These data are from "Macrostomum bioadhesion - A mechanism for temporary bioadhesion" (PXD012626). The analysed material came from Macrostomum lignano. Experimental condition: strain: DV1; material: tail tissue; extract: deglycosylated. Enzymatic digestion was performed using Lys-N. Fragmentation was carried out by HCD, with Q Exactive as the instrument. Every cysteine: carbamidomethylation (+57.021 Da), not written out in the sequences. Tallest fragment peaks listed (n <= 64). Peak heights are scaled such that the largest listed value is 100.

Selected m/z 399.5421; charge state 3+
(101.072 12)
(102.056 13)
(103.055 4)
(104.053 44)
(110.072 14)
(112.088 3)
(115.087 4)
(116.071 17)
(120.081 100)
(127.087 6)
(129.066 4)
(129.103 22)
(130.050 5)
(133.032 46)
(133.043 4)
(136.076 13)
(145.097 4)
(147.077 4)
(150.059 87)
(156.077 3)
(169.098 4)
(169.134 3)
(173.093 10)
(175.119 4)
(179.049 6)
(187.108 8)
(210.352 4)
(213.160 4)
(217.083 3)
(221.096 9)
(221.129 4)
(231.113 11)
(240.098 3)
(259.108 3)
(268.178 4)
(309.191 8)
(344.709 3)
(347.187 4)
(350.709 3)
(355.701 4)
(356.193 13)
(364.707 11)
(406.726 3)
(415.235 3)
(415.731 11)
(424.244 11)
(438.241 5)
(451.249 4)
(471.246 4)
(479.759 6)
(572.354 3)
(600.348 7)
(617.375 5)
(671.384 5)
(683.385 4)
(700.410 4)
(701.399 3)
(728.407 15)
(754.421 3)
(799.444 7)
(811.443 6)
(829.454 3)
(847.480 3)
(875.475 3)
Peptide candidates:
1. KRVSEQFTAM 0.99
Theoretical neutral mass: 1195.6019 Da | Matched intensity: 58% | Bonds covered: 5 of 9 | Termini: one end was not made by the enzyme | Residues whose order the peaks leave open: K1-E5
Fragment annotation: 120.081 (imm(F)) | 150.059 (y1) | 104.053 (imm(M)) | 728.407 (b6) | 102.056 (imm(E)) | 356.193 (b6-NH3²⁺) | 101.072 (imm(Q)) | 364.707 (b6²⁺) | 173.093 (internal-TA) | 221.096 (y2) | 187.108 (internal-VS) | 600.348 (b5) | 479.759 (b8-H2O²⁺) | 438.241 (b7²⁺) | 145.097 (internal-TA-CO) | 268.178 (b2-NH3) | 700.410 (a6) | 355.701 (b6-H2O²⁺) | 169.098 (internal-VS-H2O) | 875.475 (b7) | 112.088 (imm(R-NH3)) | 847.480 (a7) | 217.083 (internal-SE) | 572.354 (a5)